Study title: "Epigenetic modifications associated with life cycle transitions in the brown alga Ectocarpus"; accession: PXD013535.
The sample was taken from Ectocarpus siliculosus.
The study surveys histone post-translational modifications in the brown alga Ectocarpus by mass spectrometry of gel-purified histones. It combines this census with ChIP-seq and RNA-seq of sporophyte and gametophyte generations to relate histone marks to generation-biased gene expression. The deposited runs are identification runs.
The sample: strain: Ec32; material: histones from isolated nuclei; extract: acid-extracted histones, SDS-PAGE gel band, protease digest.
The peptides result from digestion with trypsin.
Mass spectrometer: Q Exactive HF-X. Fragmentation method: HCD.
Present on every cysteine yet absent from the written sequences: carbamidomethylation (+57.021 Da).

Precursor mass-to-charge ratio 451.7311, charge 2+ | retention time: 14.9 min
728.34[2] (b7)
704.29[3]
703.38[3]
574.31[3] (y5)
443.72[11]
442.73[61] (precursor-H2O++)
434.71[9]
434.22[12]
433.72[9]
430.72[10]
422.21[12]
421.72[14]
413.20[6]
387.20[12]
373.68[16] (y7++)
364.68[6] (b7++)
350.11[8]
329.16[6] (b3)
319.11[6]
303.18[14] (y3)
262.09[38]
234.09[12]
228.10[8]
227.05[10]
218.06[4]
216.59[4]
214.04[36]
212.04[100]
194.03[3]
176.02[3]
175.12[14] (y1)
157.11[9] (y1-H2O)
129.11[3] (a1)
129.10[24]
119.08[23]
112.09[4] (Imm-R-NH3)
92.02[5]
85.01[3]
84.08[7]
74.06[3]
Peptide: RGDRDAGR
Estimated confidence: 0.90
Matched intensity: 26%
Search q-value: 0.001
Species: Ectocarpus siliculosus
Measured neutral mass: 901.448 Da
Order not shown by the fragments: G2-D3, R4-D5, A6-G7